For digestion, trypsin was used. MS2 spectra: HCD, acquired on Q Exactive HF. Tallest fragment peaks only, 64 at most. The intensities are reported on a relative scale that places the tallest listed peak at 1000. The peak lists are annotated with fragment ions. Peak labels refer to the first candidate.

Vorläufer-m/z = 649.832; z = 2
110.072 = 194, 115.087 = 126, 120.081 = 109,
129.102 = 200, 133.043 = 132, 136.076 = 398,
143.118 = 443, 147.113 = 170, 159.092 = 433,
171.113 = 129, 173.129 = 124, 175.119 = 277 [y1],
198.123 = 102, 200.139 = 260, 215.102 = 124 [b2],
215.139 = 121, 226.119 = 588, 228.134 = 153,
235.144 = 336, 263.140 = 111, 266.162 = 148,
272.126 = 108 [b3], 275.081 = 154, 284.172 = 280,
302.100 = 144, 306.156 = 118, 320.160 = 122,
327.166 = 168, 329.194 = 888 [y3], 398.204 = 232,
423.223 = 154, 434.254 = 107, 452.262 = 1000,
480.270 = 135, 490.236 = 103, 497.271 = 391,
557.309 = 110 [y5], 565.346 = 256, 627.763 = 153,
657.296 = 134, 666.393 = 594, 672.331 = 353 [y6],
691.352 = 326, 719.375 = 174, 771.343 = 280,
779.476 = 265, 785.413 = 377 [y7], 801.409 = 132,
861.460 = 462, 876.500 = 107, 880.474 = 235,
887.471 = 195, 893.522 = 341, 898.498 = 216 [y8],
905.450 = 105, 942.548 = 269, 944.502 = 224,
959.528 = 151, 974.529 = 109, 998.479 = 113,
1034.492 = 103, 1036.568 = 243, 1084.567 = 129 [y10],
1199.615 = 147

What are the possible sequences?
1) VN(deam)GELLDLDPGR	98%

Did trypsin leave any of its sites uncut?
The peptide contains none.

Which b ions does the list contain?
b2 and b3.

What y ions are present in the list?
y1, y3, y5, y6, y7, y8 and y10.

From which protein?
Epithelial cell adhesion molecule (EPCAM, Q3T0L5), residues 235 to 246.